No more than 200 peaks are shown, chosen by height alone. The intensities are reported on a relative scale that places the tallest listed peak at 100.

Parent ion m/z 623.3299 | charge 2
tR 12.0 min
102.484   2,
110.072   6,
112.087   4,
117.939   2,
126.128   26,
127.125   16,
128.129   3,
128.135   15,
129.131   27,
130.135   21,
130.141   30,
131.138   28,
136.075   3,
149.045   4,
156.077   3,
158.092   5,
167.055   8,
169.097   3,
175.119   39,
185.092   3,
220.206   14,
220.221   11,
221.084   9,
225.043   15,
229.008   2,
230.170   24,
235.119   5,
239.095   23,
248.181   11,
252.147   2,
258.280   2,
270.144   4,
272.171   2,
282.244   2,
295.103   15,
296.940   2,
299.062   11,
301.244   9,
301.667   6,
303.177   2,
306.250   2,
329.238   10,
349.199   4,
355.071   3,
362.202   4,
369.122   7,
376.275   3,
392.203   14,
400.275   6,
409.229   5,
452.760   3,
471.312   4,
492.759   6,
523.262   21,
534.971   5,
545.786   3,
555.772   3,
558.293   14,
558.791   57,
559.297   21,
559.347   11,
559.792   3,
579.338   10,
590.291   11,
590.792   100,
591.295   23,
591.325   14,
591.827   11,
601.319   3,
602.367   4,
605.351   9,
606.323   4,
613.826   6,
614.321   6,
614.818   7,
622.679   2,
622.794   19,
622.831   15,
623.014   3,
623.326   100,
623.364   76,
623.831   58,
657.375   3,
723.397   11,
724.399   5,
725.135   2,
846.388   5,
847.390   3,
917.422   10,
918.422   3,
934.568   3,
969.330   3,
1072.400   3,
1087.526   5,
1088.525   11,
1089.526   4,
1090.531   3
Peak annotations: y1 (175.119), y4 (523.262), y7 (846.388), y8 (917.422), b1 (329.238), b2 (400.275), b3 (471.312), b5 (723.397), b5 2+ (362.202), b7 2+ (492.759), y1-NH3 (158.092), a1 (301.244), parent-NH3 2+ (614.818), parent 2+ (623.326), immonium H (110.072), immonium R-NH3 (112.087), tag ion (230.170), reporter (126.128), reporter (127.125), reporter (128.129), reporter (128.135), reporter (129.131), reporter (130.135), reporter (130.141), reporter (131.138), parent 2+ isotope (623.831), b5 isotope (724.399), y7 isotope (847.390), y8 isotope (918.422)
Hits:
1) [TMT6plex]-VAAHDFNSR | firm
Modifications: a TMT 6/10/11-plex tag on the N-terminus | Precursor error: -1.0 ppm | Cleavages seen: 6 of 8 | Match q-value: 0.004 | Protein: EAL domain-containing protein (DQK91_00735, A0A6P1ZMG8) | Protein positions: 245-253 | Species: Oceanidesulfovibrio marinus | Measured neutral mass: 1244.645 Da | Residues the ladder does not order: H4-D5, F6-N7

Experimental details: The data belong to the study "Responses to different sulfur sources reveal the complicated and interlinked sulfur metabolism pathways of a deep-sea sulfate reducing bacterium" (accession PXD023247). Organism of origin: Oceanidesulfovibrio marinus. The sample: run type: fraction series; strain: CS1; material: cells. Proteolysis: trypsin. Recorded with HCD fragmentation (instrument: Q Exactive Plus).